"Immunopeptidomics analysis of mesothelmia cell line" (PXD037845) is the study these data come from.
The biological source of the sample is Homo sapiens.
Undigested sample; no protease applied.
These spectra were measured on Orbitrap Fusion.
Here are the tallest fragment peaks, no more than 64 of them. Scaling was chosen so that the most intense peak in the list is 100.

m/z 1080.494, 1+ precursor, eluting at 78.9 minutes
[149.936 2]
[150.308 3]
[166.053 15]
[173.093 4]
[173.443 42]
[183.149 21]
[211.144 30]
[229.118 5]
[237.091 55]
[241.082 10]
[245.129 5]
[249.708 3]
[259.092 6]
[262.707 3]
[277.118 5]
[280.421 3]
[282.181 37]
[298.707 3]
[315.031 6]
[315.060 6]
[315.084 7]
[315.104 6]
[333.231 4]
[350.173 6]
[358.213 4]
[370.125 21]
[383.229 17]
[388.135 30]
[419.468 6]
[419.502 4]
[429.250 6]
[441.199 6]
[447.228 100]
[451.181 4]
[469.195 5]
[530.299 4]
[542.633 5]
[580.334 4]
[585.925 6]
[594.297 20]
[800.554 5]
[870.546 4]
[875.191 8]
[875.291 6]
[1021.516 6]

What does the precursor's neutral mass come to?
Mass (neutral) 1079.487 Da, computed as (m/z − 1.00728) × 1.

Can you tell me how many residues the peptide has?
Peptide length = 9 residues.

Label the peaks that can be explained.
{"166.053": "y1 +M[+15.9949]", "237.091": "y2 +A", "350.173": "y3 +L", "447.228": "y4 +P", "594.297": "y5 +F", "259.092": "b2 +EE", "388.135": "b3 +E", "173.093": "y2-CH4SO", "383.229": "y4-CH4SO", "530.299": "y5-CH4SO", "469.195": "b4-H2O", "183.149": "int. PL-CO", "211.144": "int. PL", "229.118": "int. EV", "245.129": "int. FP", "282.181": "int. PLA", "358.213": "int. FPL", "429.250": "int. FPLA"}

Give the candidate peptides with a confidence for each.
EEEVFPLAM[+15.9949]
Certainty: confident

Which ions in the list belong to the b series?
b2 and b3.

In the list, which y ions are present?
y1, y2, y3, y4 and y5.

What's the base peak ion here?
m/z 447.228, ion y4, the last 4 residues (PLAM), charge 1+.

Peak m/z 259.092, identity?
The annotation at m/z 259.092 is b2, which stands for the first 2 residues (EE), charge 1+.